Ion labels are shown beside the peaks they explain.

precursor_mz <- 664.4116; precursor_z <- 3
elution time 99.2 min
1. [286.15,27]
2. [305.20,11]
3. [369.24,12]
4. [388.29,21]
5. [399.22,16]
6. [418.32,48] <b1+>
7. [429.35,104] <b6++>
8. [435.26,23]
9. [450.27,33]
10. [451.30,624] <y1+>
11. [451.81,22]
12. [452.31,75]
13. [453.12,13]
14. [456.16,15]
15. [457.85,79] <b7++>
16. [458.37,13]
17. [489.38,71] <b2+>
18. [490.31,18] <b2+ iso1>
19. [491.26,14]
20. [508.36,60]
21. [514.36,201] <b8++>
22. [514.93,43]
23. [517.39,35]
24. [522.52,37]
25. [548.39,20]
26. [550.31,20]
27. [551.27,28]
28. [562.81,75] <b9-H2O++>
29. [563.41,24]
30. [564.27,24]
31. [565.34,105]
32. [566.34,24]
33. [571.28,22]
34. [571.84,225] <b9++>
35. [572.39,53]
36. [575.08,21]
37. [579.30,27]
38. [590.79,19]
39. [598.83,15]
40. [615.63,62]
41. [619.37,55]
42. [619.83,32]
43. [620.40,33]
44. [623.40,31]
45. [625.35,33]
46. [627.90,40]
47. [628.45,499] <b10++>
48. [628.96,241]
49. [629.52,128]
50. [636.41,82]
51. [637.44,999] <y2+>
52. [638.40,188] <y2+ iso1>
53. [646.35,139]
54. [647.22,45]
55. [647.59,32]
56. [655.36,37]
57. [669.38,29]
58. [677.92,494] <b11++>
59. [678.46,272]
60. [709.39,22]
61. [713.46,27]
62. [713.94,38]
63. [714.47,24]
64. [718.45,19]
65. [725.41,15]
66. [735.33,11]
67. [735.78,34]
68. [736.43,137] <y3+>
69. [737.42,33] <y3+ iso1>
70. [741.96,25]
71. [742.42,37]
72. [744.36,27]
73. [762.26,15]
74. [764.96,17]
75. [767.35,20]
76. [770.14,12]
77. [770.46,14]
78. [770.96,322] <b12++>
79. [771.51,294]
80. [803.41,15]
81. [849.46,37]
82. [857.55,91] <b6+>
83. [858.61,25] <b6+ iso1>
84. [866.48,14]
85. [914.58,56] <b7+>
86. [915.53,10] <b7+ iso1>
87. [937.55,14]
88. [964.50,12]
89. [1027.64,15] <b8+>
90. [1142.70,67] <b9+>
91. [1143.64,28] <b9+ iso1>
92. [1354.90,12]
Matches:
1. [TMTpro]-IAPTGIGIDLVWK[TMTpro] (99%)
Modifications: a TMTpro tag on the N-terminus and a TMTpro tag on K13; Precursor mass error: +0.9 ppm; Explained intensity: 60%; Bond coverage: 9 of 12; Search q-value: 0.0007; From protein: Polyketide chain length factor (KY5_6668c, A0A291QJK1); Organism: Streptomyces formicae; Precursor neutral mass: 1990.213 Da; Termini: one end was not made by the enzyme

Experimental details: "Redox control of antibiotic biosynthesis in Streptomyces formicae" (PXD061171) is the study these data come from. The biological material was derived from Streptomyces formicae. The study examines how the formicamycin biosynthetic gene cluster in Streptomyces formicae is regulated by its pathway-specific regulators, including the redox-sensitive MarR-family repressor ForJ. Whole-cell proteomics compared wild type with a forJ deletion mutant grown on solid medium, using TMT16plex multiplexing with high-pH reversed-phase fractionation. Conditions of this sample: material: whole-cell biomass; medium: SFM agar; time: 5 days growth. Cleavage enzyme: trypsin. The peptide ions were fragmented by CID; the mass spectrometer was Orbitrap Eclipse. Low-resolution MS/MS; allow 0.5 m/z on fragment masses.